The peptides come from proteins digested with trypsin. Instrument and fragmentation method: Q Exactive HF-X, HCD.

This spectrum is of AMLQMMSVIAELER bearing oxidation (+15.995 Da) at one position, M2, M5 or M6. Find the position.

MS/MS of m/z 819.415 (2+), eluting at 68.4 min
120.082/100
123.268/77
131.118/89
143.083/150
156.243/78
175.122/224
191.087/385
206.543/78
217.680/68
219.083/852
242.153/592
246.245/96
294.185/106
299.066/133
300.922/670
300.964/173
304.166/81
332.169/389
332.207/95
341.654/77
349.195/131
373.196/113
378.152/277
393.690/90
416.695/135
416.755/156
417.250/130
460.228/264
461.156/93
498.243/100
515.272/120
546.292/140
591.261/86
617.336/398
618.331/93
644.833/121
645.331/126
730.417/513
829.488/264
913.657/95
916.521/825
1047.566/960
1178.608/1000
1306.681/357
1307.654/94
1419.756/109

The ions b2 at 219.083, b3 at 332.169 and y10 at 1178.608 fit M2 and not M5. b2 at 219.083, y9 at 1047.566 and y10 at 1178.608 will fit M2 but will not fit M6. The residue carrying it is M2: AM[Oxidation]LQMMSVIAELER.

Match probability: 99%
Ion assignments: 175.122: y1 +R, 304.166: y2 +E, 417.250: y3 +L, 546.292: y4 +E, 617.336: y5 +A, 730.417: y6 +I, 829.488: y7 +V, 916.521: y8 +S, 1047.566: y9 +M, 1178.608: y10 +M, 1306.681: y11 +Q, 1419.756: y12 +L, 219.083: b2 +AM[Oxidation], 332.169: b3 +L, 460.228: b4 +Q, 591.261: b5 +M, 515.272: y9-H2O^2, 644.833: y11-H2O^2, 645.331: y11-NH3^2, 191.087: a2, 242.153: int LQ, 373.196: int LQM